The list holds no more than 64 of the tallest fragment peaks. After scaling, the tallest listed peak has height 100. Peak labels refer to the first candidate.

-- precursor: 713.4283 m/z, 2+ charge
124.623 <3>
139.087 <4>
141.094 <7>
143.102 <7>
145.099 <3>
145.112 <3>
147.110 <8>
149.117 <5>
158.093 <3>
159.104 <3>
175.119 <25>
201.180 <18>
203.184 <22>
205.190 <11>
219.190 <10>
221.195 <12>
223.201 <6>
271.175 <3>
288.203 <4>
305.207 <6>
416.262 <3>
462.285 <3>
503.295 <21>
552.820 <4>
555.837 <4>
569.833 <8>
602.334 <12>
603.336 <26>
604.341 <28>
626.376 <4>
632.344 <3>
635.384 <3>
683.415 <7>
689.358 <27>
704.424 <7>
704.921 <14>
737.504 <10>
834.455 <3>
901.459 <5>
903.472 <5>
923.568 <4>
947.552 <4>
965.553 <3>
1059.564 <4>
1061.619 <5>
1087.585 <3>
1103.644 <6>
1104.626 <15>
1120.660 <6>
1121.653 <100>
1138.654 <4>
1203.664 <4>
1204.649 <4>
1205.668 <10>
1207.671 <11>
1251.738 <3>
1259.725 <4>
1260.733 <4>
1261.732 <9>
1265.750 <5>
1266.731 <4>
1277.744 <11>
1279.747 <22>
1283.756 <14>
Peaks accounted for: {"175.119": "y1 +R", "288.203": "y2 +L", "416.262": "y3 +Q", "503.295": "y4 +S", "632.344": "y5 +E", "689.358": "y6 +G", "737.504": "b1 +[+304.2054]-K[+304.2054]", "923.568": "b3 +GE", "1138.654": "b5 +SQ", "569.833": "b5²⁺", "1251.738": "b6 +L", "626.376": "b6²⁺", "158.093": "y1-NH3", "271.175": "y2-NH3", "1120.660": "b5-H2O", "1121.653": "b5-NH3", "704.424": "precursor-H2O²⁺", "704.921": "precursor-NH3²⁺"}
Possible sequences: {"[+304.2054]-K[+304.2054]GESQLR": "confident"}
Chemical formula: C47[13C]14H108N18[15N]2O18
Monoisotopic mass: 1424.8561 Da
Error: -9.8 ppm
Backbone bonds with an ion: 6 of 6
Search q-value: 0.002
Observed mass: 1424.842 Da
Stretches of unproven order: none

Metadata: The sample was prepared from Sus scrofa domesticus. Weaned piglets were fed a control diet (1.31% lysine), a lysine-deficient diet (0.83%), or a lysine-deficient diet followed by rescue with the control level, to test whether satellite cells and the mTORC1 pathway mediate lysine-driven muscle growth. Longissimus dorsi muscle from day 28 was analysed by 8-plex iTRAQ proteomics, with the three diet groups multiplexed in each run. Sample details: run type: fraction series; strain: Duroc x Landrace x Large White crossbred; material: longissimus dorsi skeletal muscle; multiplexed diets: control (1.31% lysine), lysine deficiency (0.83% lysine), lysine rescue, pooled reference; fraction: 10. Cleaved with trypsin. Acquisition: HCD on Orbitrap Fusion.